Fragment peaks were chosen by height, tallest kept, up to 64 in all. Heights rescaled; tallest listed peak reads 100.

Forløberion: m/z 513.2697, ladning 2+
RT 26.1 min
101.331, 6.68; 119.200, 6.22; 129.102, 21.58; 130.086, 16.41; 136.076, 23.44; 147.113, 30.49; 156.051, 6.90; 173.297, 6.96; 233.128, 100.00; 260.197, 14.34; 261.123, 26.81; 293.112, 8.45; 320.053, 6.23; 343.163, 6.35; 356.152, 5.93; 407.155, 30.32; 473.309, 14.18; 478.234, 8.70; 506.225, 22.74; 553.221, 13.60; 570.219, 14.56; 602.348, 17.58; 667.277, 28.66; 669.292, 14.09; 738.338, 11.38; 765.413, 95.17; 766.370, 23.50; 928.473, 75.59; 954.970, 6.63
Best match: PYYENVIK, probability 99%
Mods: none
Chemical formula: C49H72N10O14
Precursor mass error: +1.9 ppm
Matched intensity: 84%
Backbone bonds with an ion: 7 of 7
Species: Eubacterium maltosivorans
Order taken from the database: none
Annotation: 233.128: a2+ | 765.413: y6+ | 928.473: y7+ | 147.113: y1+ | 407.155: YEN internal | 667.277: b5+ | 261.123: b2+ | 136.076: Imm-Y | 506.225: YENV internal | 129.102: y1-H2O+ | 602.348: y5+ | 130.086: y1-NH3+ | 570.219: YYEN internal | 260.197: y2+ | 473.309: y4+ | 553.221: b4+ | 293.112: YE internal | 343.163: ENV internal

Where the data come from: The sample material stems from Eubacterium maltosivorans. Experimental condition: material: cells; medium: basal medium with 2.5 g/L peptone and 2.5 g/L yeast extract; time: late exponential phase. The digestion used trypsin. Precursors were fragmented using HCD; instrument: Orbitrap Exploris 480.